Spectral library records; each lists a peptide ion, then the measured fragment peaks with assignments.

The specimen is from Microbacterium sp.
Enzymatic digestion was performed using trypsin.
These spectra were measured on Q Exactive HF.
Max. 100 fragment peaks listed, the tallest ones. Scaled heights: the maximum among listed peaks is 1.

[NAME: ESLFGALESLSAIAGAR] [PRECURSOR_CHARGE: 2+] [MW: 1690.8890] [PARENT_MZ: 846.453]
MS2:
120.081,0.68 [imm(F)]
175.119,0.10 [y_1]
199.071,0.41 [b_2-H2O]
205.096,0.13 [internal FG]
217.081,0.25 [b_2]
266.149,0.09
276.135,0.09 [internal FGA]
303.178,0.12 [y_3]
312.156,0.41 [b_3-H2O]
330.169,0.25 [b_3]
374.215,0.27 [y_4]
458.237,0.14
459.227,0.08 [b_4-H2O]
516.242,0.10 [b_5-H2O]
558.331,0.10 [y_6]
587.286,0.12 [b_6-H2O]
645.364,0.45 [y_7]
752.657,0.08
758.449,0.09 [y_8]
759.454,0.10
974.533,0.50 [y_10]
975.528,0.67
1087.612,0.45 [y_11]
1088.609,0.57 [y_11 M+1]
1159.643,0.25
1215.667,0.34 [y_13]
1216.674,1.00
1363.745,0.32
END
Certainty: near certain, 99%

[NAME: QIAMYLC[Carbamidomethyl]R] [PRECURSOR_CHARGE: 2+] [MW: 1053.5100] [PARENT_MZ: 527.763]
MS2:
83.061,0.13
84.045,0.17 [imm(Q-NH3)]
84.081,0.06
86.097,0.48 [imm(L/I)]
101.072,0.11 [a_1]
102.055,0.12
104.054,0.21 [imm(M)]
110.072,0.27
120.081,0.30
120.090,0.04
127.087,0.14
129.067,0.25
129.077,0.03
129.103,0.16
136.076,0.37 [imm(Y)]
143.118,0.04
157.133,0.04
169.134,0.12
175.090,0.06
175.120,0.33 [y_1]
183.976,0.04
195.088,0.07
196.145,0.86
197.129,0.52
213.160,0.04
214.155,0.63 [a_2]
223.155,0.17
224.140,0.23 [b_2-H2O]
239.115,0.04
242.151,0.12 [b_2]
251.150,0.24
267.116,0.04
295.177,0.06 [b_3-H2O]
296.162,0.17 [b_3-NH3]
302.484,0.06
313.188,0.04 [b_3]
318.126,0.17 [y_2-NH3]
335.149,0.12 [y_2]
341.193,0.04
351.204,0.14
448.235,0.25 [y_3]
456.258,0.19
502.107,0.04
594.343,0.06
595.297,0.04
611.297,0.60 [y_4]
614.359,0.04
742.336,0.37 [y_5]
813.377,1.00 [y_6]
926.452,0.04 [y_7]
955.489,0.12
END
Certainty: near certain, 99%